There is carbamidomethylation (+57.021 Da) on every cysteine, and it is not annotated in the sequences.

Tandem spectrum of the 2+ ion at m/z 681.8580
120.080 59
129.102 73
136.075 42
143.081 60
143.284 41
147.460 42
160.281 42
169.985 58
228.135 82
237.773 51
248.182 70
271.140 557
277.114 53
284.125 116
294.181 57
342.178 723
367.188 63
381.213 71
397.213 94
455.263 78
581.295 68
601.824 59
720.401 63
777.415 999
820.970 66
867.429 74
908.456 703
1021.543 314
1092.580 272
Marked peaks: 294.181 [y2], 381.213 [y3], 581.295 [y5], 777.415 [y7], 908.456 [y8], 1021.543 [y9], 1092.580 [y10], 143.081 [b1], 271.140 [b2], 342.178 [b3], 455.263 [b4], 129.102 [y1-H2O], 120.080 [Imm-F]
Possible peptides:
#1 [+43.0058]-VQALMPVAESFK (high, 90%)
Mods: carbamylation on the N-terminus | Precursor error: +0.1 ppm | Intensity explained: 80% | Bond coverage: 8 of 11 | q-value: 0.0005 | Residues the ladder does not order: P6-V7, A8-E9, F11-K12

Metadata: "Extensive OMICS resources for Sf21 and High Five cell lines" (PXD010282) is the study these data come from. Organisms in this study: Spodoptera frugiperda and Trichoplusia ni. Recorded for this sample: strain: High Five; material: cells; extract: tryptic peptides, high pH reversed-phase prefractionated; method: MaxQuant Andromeda peak list, HCD FTMS. Enzyme: trypsin. These are deconvoluted peaks, so an ion of higher charge, the precursor included, can appear at its 1+ m/z.